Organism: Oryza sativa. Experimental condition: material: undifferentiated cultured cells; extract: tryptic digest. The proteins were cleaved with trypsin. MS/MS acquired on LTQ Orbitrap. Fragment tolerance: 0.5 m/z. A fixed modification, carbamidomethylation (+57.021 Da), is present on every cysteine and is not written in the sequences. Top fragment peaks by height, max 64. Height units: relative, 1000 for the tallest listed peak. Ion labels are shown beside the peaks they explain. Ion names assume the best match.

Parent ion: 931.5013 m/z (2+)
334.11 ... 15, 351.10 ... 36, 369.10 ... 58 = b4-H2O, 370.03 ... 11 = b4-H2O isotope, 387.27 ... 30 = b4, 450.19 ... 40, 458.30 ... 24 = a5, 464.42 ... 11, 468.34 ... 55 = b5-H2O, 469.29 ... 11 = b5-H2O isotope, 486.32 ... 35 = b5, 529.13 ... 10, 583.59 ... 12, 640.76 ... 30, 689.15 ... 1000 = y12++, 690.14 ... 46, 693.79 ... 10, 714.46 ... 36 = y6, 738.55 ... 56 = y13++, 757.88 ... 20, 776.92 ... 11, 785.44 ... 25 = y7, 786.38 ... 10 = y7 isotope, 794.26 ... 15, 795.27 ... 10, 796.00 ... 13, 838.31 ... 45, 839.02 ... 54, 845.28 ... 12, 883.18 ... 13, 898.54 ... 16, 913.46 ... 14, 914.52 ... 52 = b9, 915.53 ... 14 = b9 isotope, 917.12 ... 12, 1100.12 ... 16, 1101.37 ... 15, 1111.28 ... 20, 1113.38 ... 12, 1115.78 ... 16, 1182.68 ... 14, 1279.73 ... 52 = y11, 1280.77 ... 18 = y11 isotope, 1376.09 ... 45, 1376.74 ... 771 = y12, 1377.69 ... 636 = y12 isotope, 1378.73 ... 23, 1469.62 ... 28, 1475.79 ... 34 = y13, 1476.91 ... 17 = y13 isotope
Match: SVSIVPPAYYAHLAAFR
Reliability: very high
Modified residues: none
Formula: C89H132N22O22
Theoretical neutral mass: 1860.9887 Da
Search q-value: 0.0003